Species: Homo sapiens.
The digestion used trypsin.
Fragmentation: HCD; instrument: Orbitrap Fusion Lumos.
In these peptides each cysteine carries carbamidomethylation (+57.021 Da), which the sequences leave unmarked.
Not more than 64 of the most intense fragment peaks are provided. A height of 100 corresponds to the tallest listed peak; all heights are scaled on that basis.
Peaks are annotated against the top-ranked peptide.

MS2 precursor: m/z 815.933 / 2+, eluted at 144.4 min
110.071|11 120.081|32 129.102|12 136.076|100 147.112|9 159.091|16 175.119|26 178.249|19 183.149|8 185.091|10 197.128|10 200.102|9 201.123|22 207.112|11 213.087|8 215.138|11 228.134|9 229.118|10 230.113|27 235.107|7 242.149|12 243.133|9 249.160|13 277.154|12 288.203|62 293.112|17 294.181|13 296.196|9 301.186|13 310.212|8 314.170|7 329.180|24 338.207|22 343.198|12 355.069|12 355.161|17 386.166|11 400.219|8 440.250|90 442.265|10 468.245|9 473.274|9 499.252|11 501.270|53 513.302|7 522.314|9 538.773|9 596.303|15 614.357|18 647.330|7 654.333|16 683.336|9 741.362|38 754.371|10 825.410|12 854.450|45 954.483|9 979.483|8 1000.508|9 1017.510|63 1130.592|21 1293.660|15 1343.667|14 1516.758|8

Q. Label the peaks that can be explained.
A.
175.119  y1 +R
288.203  y2 +I
654.333  y5 +HND
741.362  y6 +S
854.450  y7 +L
1017.510  y8 +Y
1130.592  y9 +L
1293.660  y10 +Y
647.330  y10^2
338.207  b3 +[Gln->pyro-Glu]-QLI
501.270  b4 +Y
614.357  b5 +L
1343.667  b11
207.112  b2-H2O
197.128  a2
310.212  a3
473.274  a4
201.123  internal LS
229.118  internal DI
249.160  internal IY-CO
277.154  internal IY
110.071  imm(H)
136.076  imm(Y)

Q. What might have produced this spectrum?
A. [Gln->pyro-Glu]-QLIYLYLSHNDIR, probability 99%

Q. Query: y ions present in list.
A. y1, y2, y5, y6, y7, y8, y9 and y10.

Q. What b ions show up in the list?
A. b3, b4, b5 and b11.

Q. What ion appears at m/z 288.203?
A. Identity of m/z 288.203: y2 - the last 2 residues (IR), charge 1+.